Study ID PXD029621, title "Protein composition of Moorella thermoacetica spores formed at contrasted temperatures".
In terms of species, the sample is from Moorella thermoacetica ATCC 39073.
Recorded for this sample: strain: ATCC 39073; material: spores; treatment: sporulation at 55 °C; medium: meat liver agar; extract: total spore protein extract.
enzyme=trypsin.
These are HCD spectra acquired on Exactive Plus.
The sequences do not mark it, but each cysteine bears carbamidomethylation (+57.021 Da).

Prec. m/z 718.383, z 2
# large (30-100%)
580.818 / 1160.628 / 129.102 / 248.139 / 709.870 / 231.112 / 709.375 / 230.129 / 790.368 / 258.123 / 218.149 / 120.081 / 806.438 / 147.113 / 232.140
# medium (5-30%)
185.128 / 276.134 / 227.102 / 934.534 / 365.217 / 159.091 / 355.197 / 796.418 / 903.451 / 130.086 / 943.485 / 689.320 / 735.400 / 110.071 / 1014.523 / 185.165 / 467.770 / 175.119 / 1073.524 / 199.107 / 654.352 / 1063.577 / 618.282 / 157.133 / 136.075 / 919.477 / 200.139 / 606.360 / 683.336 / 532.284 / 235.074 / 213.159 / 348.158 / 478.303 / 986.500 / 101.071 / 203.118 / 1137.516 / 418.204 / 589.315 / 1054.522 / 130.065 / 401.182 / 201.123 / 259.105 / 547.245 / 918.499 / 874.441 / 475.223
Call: QFPEKAEQLFAK
P(correct): 99%
Modified residues: none
Formula: C67H102N16O19
Calculated monoisotopic mass: 1434.7507 Da
Explained intensity: 65%
Species: Moorella thermoacetica
Residues the ladder does not order: none
What each peak is: y10++ (580.818) | y10 (1160.628) | y1-H2O (129.102) | a2 (248.139) | precursor-NH3++ (709.870) | precursor-H2O++ (709.375) | b2-H2O (258.123) | y2 (218.149) | F immonium (120.081) | y7 (806.438) | y1 (147.113) | b2 (276.134) | internal-PE (227.102) | y8 (934.534) | y3 (365.217) | internal-PEK (355.197) | y1-NH3 (130.086) | y6 (735.400) | y8++ (467.770) | internal-PE-CO (199.107) | y11++ (654.352) | y9 (1063.577) | y2-H2O (200.139) | y5 (606.360) | internal-PEKAEQ (683.336) | y4 (478.303) | a1 (101.071) | b9-NH3 (1054.522) | y2-NH3 (201.123) | b2-NH3 (259.105)